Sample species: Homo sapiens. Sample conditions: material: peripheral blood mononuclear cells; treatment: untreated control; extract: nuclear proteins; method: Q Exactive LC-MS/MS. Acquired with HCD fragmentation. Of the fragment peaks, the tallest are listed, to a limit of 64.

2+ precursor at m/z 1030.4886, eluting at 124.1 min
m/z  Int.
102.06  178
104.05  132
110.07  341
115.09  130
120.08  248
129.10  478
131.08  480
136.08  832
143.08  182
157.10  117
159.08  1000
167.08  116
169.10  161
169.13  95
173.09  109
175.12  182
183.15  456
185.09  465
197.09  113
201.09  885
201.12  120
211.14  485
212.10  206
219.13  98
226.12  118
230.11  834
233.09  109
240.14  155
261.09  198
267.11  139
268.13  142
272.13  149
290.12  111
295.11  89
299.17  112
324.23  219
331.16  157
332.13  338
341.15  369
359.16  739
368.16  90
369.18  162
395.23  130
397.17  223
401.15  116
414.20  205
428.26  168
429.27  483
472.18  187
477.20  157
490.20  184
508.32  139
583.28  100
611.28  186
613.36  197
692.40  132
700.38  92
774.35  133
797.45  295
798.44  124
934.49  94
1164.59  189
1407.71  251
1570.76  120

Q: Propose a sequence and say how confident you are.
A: SAAEMYGSVTEHPSPSPLLS
Posterior probability: 0.99

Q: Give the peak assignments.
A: 219.13 [y2], 429.27 [y4], 613.36 [y6], 700.38 [y7], 797.45 [y8], 934.49 [y9], 1164.59 [y11], 1407.71 [y14], 1570.76 [y15], 159.08 [b2], 230.11 [b3], 359.16 [b4], 490.20 [b5], 201.12 [y2-18], 212.10 [b3-18], 341.15 [b4-18], 472.18 [b5-18], 131.08 [a2], 115.09 [int(AA-28)], 143.08 [int(AA)], 157.10 [int(PS-28)], 167.08 [int(PS-18)], 173.09 [int(AE-28)], 183.15 [int(PL-28)], 185.09 [int(PS)], 201.09 [int(AE)], 211.14 [int(PL)], 233.09 [int(EM-28)], 261.09 [int(EM)], 267.11 [int(MY-28)], 295.11 [int(MY)], 324.23 [int(PLL)], 332.13 [int(AEM)], 368.16 [int(TEH)], 369.18 [int(PSPS)], 508.32 [int(PSPLL)], 102.06 [Imm-E], 104.05 [Imm-M], 110.07 [Imm-H], 136.08 [Imm-Y]

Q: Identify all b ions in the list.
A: b2, b3, b4 and b5.

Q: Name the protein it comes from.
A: Heterogeneous nuclear ribonucleoproteins C1/C2 (HNRNPC, P07910), residues 100 to 119.

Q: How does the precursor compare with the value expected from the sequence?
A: The theoretical value, m/z 1030.4857, yields a relative error of +2.8 ppm.